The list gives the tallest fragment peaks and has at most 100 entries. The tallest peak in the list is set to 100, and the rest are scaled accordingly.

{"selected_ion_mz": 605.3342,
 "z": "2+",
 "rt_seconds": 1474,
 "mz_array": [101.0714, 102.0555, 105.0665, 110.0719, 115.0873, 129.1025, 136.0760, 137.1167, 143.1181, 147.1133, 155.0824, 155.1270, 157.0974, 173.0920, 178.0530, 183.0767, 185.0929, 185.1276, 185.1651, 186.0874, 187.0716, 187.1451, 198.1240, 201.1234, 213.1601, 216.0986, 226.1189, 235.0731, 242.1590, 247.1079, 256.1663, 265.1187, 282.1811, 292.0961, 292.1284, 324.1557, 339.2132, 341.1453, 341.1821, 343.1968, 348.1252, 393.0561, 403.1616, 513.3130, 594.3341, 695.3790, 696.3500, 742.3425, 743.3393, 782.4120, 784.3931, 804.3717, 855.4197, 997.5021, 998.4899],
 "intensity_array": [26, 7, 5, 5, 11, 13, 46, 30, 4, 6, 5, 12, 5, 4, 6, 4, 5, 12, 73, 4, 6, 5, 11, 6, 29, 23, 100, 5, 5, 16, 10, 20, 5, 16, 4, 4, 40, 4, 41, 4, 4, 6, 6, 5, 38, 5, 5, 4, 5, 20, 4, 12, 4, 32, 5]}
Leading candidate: VLSQSTPGTPSK[Label:13C(6)15N(2)], probability 0.99
Mods: a heavy SILAC label on K12
Precursor error: +3.8 ppm
Share of listed intensity explained: 41%
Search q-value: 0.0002
From protein: Protein lin-54 homolog (LIN54, Q6MZP7)
Residues: 272-283
Measured neutral mass: 1208.654 Da
Peak identities:
ion	m/z
a2	185.1651
y3	339.2132
y6	594.3341
y10	997.5021
y1-H2O	137.1167
b2	213.1601
immonium Q	101.0714
y8	782.4120
y1	155.1270
b3-H2O	282.1811
y7	695.3790
b7-NH3	696.3500
y2	242.1590

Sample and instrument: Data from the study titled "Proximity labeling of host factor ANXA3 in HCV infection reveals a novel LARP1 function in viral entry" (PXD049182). Recorded for this sample: organism: Homo sapiens; hepatitis C virus; strain: Huh7.5; material: cell lysate streptavidin pull-down; extract: biotinylated proteins, streptavidin enrichment, in-gel trypsin digest. Digestion was done with trypsin. The peptide ions were fragmented by HCD; the mass spectrometer was Q Exactive.